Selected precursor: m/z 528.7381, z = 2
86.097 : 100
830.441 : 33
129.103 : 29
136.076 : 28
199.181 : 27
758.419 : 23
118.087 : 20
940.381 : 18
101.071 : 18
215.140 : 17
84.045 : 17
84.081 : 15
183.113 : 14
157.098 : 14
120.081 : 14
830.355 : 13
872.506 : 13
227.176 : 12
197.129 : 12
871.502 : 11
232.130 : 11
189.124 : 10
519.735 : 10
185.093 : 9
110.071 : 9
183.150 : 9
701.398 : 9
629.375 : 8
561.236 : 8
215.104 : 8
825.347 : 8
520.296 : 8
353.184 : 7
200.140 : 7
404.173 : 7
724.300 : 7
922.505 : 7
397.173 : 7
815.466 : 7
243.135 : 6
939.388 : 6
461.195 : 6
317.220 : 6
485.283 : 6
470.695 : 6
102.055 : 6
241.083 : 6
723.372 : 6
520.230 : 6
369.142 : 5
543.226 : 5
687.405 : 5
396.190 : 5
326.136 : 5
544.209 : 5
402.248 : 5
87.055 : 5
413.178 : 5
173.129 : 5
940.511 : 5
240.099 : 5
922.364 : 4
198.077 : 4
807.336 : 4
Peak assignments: 118.087 y1+ +V; 232.130 y2+ +N; 561.236 b5+; 724.300 b6+ +Y; 825.347 b7+ +T; 939.388 b8+ +N; 215.104 y2-NH3+; 326.136 b3-NH3+; 396.190 b4-H2O+; 397.173 b4-NH3+; 543.226 b5-H2O+; 544.209 b5-NH3+; 807.336 b7-H2O+; 922.364 b8-NH3+; 101.071 a1+; 200.140 a2+; 519.735 parent-H2O++; 520.230 parent-NH3++; 84.045 imm. Q-NH3; 87.055 imm. N; 136.076 imm. Y
Peptide candidates:
1. QVDAM[+15.9949]YTNV, 0.99
Chemical formula: C44H69N11O17S
Calculated monoisotopic mass: 1055.4594 Da
Precursor error: +2.2 ppm
Matched intensity: 26%
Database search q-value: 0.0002
Taxon: Homo sapiens
Further peaks fit a co-eluting peptide: SPIENIQRV/2 at m/z 528.30, with 185.093 b2+; 402.248 y3+; 629.375 y5+; 758.419 y6+; 871.502 y7+

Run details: Organism of origin: Homo sapiens. The spectra come from peptides that were not subjected to protease digestion. Precursors were fragmented using HCD; instrument: Orbitrap Fusion.